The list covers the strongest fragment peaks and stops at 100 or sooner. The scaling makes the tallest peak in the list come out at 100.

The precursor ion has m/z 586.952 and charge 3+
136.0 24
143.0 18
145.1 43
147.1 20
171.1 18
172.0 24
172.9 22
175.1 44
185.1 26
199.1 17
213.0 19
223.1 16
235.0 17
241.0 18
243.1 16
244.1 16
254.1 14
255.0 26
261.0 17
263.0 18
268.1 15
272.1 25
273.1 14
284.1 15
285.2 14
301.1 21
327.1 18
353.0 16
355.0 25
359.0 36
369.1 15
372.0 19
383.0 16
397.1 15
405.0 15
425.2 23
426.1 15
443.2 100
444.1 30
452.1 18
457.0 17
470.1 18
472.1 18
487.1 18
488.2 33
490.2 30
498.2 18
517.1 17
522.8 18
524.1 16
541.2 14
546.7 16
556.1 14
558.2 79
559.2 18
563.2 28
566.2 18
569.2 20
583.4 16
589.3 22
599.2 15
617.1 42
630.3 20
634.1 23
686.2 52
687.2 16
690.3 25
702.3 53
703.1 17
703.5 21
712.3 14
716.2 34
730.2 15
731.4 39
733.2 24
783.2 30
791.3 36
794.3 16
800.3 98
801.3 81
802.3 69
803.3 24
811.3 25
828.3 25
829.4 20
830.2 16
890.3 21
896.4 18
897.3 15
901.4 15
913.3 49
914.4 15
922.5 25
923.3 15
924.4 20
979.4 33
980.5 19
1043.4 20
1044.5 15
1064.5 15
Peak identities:
175.1 y1+
272.1 y2+
443.2 y4+
558.2 y5+
686.2 y6+
800.3 y7+
913.3 y8+
263.0 b2+
563.2 b5+
733.2 b7+
254.1 y2-H2O+
369.1 y3-NH3+
425.2 y4-H2O+
541.2 y5-NH3+
783.2 y7-NH3+
716.2 b7-NH3+
828.3 b8-H2O+
235.0 a2+
444.1 y4+ M+1
559.2 y5+ M+1
914.4 y8+ M+1
Ranked matches: {"FDDNAAVIINQDGNPR": "almost certain"}
Theoretical neutral mass: 1757.8333 Da; Explained intensity: 30%; Backbone bonds with an ion: 10 of 15; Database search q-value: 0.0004; Protein match: Large ribosomal subunit protein uL14 (rplN, Q110B7); Precursor neutral mass: 1757.834 Da; Residues whose order the peaks leave open: F1-D2, D3-A5, A6-V7, G13-N14

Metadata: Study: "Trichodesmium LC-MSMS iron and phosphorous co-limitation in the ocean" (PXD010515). The sample is from Trichodesmium erythraeum IMS101. Sample conditions: strain: IMS101. The protease here was trypsin. The spectra were recorded on Orbitrap Fusion. Fragment m/z values are accurate only to about 0.5.